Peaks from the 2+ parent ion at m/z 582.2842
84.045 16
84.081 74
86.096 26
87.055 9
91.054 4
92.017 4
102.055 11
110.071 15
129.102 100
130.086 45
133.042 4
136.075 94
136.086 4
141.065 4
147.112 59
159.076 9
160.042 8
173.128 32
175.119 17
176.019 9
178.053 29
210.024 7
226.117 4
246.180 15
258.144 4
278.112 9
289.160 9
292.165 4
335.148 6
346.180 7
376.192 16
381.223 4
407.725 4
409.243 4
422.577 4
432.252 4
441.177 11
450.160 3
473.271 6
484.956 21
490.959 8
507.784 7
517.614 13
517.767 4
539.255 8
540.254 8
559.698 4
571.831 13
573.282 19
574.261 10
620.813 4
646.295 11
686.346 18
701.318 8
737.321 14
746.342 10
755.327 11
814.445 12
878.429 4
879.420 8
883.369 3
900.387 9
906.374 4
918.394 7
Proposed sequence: EGYKNYYVK
Probability: 0.90
Modifications: none; Bond coverage: 6 of 8; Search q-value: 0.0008; Species: Mytilus edulis; Measured neutral mass: 1162.554 Da
Peaks accounted for:
  147.112 y(1)
  246.180 y(2)
  409.243 y(3)
  686.346 y(5)
  814.445 y(6)
  407.725 y(6)^2
  517.767 y(8)^2
  755.327 b(6)
  918.394 b(7)
  129.102 y(1)-H2O
  130.086 y(1)-NH3
  574.261 b(5)-H2O
  737.321 b(6)-H2O
  900.387 b(7)-H2O
  102.055 a(1)
  159.076 a(2)
  573.282 parent-H2O^2
  441.177 internal NYY
  84.045 E-H2O immonium
  84.081 K-NH3 immonium
  87.055 N immonium
  136.075 Y immonium

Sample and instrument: The analysed material came from Mytilus edulis. Experimental condition: material: digestive gland mitochondria; extract: phosphoprotein enrichment; treatment: hypoxia-reoxygenation (10 min anoxia, 15 min reoxygenation). The proteins underwent trypsin digestion. The mass spectrometer was Q Exactive.